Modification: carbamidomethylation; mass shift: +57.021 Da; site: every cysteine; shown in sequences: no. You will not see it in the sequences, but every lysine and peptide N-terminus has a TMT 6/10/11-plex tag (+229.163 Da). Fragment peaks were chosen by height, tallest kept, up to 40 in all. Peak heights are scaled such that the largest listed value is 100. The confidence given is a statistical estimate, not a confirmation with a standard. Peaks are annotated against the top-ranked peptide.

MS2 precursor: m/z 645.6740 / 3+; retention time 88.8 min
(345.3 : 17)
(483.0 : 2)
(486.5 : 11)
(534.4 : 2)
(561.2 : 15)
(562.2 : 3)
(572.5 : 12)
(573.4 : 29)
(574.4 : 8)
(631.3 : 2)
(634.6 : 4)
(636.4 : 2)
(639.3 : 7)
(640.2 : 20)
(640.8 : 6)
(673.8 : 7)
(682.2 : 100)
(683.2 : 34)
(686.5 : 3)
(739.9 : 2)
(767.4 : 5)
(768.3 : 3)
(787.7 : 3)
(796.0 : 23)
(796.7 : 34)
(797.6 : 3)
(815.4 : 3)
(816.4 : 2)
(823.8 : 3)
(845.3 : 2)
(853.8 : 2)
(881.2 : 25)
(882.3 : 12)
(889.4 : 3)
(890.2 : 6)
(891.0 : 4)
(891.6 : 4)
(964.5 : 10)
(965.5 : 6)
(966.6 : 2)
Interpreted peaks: y8 (964.5), y8^2+ (483.0), y9^2+ (561.2), y11^2+ (682.2), y13^2+ (796.0), b1 (345.3), b3 (573.4), b4 (686.5), b6^2+ (486.5), b11^2+ (767.4), b13^2+ (881.2), b3 M+1 (574.4), y8 M+1 (965.5)
Call: N[Deamidated]LDIERPSYTNLNR
Confidence: probable
Mods: deamidation on N1
Precursor error: -3.0 ppm
Stretches of unproven order: L2-D3, P7-N11, L12-N13

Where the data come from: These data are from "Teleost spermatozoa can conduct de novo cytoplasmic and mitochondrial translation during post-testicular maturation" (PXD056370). Sampled organism(s): Sparus aurata. The protease here was trypsin. Fragmentation used: CID. MS2 resolution: low (0.5 m/z tolerance).